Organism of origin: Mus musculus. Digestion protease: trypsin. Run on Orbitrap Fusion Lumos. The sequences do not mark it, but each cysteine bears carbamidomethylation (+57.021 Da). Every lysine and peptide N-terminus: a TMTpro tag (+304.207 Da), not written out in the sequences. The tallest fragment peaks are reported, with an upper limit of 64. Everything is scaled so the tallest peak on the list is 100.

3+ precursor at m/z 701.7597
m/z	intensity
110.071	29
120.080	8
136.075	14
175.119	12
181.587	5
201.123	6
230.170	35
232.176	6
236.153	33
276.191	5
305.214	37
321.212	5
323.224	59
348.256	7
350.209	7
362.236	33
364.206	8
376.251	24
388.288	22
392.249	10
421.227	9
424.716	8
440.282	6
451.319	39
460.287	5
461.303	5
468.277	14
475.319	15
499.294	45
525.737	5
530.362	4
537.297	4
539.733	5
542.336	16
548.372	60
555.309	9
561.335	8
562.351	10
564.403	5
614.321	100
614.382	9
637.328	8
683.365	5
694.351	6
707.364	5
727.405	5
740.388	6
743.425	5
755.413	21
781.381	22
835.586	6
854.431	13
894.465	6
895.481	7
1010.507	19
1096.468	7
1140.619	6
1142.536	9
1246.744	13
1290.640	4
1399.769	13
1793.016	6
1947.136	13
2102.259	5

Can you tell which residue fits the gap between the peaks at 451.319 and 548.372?
The peaks are 97.053 apart, matching proline (P) with residue mass 97.053.

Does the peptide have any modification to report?
Yes, the following: deamidation on N6.

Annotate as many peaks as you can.
451.32: y1 +K
548.37: y2 +P
376.25: b1 +A
475.32: b2 +V
562.35: b3 +S
895.48: b6 +FAN(+0.98)
1010.51: b7 +D
530.36: y2-H2O
348.26: a1
120.08: imm. F
305.21: whole tag

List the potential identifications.
AVSFAN(+0.98)DLKPK
Reliability: 95%
Other candidates: none

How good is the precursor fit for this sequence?
Calc. m/z 701.7592, error +0.7 ppm.